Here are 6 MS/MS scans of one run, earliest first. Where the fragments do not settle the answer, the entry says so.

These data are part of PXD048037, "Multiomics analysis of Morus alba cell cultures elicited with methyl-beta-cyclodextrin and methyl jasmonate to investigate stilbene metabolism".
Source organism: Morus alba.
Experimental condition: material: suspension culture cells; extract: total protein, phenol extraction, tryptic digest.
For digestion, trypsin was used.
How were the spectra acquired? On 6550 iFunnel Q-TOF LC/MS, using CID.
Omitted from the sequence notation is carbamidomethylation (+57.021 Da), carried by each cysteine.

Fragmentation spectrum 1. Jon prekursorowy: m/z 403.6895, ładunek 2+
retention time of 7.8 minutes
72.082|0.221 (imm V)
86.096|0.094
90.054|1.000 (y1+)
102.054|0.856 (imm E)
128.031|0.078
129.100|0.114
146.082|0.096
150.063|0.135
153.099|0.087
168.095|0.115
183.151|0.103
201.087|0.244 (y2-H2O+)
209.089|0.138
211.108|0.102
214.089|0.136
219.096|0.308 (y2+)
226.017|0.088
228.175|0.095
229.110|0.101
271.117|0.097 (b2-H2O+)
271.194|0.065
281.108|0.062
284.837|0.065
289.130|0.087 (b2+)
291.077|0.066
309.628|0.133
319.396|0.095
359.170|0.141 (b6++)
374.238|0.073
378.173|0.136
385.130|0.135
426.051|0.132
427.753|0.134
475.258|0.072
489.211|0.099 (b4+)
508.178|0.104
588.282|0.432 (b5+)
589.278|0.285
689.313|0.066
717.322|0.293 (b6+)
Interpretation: KCAEVEA (0.90)

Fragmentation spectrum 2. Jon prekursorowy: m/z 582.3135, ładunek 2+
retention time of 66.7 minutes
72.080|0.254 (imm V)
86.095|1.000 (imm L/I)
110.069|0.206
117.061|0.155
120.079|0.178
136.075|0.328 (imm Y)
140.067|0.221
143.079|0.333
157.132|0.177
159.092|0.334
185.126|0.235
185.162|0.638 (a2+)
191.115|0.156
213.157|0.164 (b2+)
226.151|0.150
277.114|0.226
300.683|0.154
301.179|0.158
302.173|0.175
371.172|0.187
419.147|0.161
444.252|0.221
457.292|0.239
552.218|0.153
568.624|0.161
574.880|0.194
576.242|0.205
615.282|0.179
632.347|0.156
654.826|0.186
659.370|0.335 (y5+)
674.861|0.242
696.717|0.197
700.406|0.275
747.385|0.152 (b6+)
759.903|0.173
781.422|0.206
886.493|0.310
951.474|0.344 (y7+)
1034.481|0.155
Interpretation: LVYEELLER (0.80)

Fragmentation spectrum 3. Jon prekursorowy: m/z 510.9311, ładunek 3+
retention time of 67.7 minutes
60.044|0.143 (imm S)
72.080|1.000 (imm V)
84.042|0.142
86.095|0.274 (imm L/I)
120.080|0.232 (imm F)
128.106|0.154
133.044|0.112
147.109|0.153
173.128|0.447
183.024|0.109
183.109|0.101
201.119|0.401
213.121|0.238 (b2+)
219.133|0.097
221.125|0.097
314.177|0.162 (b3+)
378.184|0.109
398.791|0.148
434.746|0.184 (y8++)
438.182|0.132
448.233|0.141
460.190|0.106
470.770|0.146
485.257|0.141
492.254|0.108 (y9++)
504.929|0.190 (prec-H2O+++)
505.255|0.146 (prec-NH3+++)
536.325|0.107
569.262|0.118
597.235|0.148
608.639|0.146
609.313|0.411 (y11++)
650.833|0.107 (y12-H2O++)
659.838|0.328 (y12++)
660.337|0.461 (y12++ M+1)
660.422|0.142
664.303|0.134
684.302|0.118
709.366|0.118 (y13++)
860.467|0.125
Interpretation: (+42.01)-AVTFSDLHTEAGLK (0.85)

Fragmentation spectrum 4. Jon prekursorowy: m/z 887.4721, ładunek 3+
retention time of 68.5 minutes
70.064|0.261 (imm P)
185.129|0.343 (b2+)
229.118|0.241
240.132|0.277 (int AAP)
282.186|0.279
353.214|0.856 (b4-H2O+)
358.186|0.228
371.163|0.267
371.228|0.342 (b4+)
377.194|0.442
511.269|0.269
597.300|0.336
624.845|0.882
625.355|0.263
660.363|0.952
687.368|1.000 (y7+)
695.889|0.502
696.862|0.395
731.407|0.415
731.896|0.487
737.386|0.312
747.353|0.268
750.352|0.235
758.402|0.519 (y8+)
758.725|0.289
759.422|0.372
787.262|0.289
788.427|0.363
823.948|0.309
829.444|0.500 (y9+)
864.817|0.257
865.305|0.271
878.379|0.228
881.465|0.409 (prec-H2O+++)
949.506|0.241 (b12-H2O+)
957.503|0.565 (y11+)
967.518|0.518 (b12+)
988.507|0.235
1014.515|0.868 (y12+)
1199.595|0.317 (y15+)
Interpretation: LASVPSGGGVAAPLAAAAGGAGGAAAPAAAETK (0.90)

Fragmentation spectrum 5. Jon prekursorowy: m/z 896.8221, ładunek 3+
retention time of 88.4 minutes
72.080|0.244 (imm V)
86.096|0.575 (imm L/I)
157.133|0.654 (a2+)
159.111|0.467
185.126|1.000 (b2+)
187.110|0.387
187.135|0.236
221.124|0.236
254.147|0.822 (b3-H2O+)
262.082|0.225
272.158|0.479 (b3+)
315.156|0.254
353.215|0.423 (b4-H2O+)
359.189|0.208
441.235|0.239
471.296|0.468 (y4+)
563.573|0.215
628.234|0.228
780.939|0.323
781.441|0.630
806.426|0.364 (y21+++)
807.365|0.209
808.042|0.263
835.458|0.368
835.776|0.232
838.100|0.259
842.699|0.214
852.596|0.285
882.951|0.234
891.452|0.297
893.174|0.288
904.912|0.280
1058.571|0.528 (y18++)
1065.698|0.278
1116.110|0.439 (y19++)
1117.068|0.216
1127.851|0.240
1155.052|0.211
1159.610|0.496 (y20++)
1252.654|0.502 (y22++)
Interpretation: AISVSDPIVSVNWLHENLKDPNLK (0.90)

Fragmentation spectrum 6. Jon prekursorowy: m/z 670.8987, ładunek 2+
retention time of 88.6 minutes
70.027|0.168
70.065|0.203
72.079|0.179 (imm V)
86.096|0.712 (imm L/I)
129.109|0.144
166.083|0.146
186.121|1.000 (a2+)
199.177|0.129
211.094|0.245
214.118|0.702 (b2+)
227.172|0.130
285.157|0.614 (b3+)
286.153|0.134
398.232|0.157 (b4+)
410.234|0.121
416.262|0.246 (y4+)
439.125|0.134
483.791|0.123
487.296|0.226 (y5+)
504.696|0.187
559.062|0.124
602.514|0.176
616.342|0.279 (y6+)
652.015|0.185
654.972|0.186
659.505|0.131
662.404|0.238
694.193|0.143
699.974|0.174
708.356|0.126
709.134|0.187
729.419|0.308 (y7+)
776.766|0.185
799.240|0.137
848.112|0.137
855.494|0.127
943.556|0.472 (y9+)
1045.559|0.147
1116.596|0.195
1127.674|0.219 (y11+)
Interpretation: NVAITLLEAGLAR (0.99)